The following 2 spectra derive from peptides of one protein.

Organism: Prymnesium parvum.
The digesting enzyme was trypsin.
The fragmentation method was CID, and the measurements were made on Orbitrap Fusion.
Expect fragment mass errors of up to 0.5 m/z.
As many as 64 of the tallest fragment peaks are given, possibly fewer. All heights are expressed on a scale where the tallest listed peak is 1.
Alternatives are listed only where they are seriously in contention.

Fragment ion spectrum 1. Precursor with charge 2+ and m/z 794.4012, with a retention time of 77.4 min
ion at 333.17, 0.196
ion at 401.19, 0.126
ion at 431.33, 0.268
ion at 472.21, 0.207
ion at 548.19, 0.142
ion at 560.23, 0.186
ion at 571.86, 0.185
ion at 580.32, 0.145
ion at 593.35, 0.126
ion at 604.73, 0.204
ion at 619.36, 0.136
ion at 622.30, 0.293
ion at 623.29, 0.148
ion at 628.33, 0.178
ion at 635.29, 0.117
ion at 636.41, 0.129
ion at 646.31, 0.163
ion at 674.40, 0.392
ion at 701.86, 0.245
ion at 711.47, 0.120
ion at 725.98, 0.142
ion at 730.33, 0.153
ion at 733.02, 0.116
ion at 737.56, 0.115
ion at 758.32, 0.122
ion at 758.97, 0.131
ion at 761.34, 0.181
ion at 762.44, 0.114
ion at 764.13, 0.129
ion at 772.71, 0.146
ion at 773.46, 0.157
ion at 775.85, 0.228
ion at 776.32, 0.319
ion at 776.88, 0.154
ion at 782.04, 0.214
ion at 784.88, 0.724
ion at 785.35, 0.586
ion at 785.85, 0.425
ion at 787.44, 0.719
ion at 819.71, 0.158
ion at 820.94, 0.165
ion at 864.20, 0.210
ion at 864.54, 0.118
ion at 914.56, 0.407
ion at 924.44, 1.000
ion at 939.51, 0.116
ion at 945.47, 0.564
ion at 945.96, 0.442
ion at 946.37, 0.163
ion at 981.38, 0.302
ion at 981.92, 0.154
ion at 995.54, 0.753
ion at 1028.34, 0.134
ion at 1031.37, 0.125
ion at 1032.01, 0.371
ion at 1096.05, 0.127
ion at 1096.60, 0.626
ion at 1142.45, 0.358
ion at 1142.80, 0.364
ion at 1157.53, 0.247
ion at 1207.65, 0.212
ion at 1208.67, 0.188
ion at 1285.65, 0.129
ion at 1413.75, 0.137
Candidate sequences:
* ANFLFAHLNEQQR (99%)
Interpreted peaks: 924.44 (y7), 995.54 (y8), 787.44 (y6), 785.35 (precursor-H2O²⁺), 914.56 (b8), 674.40 (y5), 1142.80 (y9), 431.33 (y3), 1157.53 (b10), 701.86 (y11²⁺), 333.17 (b3), 560.23 (y4), 571.86 (y9²⁺), 628.33 (y10²⁺), 646.31 (b6-H2O), 1413.75 (b12), 758.97 (y12²⁺), 1285.65 (b11), 593.35 (b5)

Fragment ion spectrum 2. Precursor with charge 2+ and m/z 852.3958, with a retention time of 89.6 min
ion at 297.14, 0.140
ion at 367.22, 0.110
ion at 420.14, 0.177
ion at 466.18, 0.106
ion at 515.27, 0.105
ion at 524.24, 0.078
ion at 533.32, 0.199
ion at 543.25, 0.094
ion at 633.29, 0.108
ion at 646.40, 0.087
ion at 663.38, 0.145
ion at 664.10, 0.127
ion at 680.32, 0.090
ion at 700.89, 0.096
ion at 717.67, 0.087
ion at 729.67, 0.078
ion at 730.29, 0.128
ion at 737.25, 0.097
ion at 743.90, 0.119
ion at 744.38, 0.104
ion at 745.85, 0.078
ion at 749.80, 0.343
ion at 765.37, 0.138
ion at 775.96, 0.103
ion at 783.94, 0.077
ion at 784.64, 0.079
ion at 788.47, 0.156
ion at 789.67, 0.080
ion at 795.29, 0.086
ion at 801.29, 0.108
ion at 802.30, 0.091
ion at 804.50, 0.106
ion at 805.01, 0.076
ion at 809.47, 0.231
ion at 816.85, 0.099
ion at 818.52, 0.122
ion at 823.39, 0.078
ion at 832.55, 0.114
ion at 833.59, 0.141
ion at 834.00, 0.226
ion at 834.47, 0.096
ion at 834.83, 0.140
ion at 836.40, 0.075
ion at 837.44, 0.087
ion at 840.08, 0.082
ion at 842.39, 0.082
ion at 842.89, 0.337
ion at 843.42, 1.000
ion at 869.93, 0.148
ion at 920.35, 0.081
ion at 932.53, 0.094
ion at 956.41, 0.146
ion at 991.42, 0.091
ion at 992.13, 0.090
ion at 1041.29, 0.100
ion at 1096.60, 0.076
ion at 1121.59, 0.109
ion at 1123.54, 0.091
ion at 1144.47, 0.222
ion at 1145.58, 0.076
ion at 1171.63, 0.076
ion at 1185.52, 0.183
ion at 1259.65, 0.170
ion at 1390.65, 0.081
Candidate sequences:
* QGQMDSTFYIISEGK (99%)
Interpreted peaks: 843.42 (precursor-H2O²⁺), 809.47 (y7), 1144.47 (y10), 533.32 (y5), 420.14 (y4), 1259.65 (y11), 788.47 (y14²⁺), 956.41 (y8), 297.14 (b3-NH3), 730.29 (b7-H2O), 515.27 (y5-H2O), 1041.29 (b9-NH3), 543.25 (b5-NH3), 646.40 (y6), 1390.65 (y12), 1171.63 (b10), 1145.58 (y10 13C)

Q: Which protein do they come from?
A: protein-serine/threonine phosphatase (AB1Y20_009579, A0AB34K651).

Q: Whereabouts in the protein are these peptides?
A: ANFLFAHLNEQQR (488-500), QGQMDSTFYIISEGK (646-660).

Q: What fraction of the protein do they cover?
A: Covered residues: 28/1066 (3%).